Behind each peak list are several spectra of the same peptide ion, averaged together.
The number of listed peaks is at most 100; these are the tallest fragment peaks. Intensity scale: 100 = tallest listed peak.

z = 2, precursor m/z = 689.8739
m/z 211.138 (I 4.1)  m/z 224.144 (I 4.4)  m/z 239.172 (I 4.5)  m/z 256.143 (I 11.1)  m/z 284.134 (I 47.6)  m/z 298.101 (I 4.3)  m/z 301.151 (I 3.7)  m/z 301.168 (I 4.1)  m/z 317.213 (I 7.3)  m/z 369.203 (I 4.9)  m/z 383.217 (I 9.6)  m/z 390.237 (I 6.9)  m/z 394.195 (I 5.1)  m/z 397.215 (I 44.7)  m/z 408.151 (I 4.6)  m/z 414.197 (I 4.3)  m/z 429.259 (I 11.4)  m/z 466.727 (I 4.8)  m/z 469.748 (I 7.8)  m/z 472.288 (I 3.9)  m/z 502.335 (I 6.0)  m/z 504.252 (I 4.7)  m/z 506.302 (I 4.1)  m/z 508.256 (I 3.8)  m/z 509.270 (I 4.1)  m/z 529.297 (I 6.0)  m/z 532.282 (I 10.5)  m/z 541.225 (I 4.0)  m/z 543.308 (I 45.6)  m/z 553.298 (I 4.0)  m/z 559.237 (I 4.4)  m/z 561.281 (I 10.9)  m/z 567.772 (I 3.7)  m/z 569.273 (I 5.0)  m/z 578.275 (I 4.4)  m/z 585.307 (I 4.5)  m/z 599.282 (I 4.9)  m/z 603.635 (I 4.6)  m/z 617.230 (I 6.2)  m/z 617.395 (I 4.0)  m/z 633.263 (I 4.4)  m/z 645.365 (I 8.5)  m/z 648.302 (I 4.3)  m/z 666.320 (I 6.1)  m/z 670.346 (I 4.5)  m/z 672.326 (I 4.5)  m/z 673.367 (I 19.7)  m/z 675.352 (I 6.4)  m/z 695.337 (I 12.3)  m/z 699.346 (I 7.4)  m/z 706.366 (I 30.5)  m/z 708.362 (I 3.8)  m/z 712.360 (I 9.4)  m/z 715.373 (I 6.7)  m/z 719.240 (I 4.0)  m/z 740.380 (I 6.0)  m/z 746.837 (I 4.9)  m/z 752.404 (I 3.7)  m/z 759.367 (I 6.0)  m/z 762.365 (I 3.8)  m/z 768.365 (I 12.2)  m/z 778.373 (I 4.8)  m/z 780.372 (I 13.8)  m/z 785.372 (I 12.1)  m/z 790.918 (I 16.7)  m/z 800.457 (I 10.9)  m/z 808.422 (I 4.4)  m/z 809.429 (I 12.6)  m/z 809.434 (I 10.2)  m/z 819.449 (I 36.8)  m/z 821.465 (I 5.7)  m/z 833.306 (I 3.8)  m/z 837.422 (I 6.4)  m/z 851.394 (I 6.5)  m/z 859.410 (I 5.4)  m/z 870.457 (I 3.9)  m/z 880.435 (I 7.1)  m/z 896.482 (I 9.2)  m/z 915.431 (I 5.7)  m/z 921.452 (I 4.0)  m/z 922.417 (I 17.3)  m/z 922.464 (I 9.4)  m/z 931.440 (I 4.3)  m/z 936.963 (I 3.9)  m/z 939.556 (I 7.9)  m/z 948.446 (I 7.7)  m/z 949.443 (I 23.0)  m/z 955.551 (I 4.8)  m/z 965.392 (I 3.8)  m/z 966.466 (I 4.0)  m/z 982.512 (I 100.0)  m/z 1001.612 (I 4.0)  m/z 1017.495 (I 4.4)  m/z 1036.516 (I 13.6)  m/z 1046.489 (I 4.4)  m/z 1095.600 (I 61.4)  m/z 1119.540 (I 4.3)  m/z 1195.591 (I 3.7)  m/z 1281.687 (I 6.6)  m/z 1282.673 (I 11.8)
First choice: PWIYLYPEGLK
P(correct): 99%
PTMs: none | Cleavages seen: 8 of 10 | Taxon: Zea mays
Peak labels: 256.143 = a2, 284.134 = b2, 317.213 = y3, 390.237 = int(IYL), 397.215 = b3, 543.308 = y5, 553.298 = int(IYLY), 645.365 = a5, 673.367 = b5, 706.366 = y6, 819.449 = y7, 982.512 = y8, 1095.600 = y9, 1119.540 = b9, 1281.687 = y10

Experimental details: Species: Zea mays. The spectra were recorded with CID fragmentation.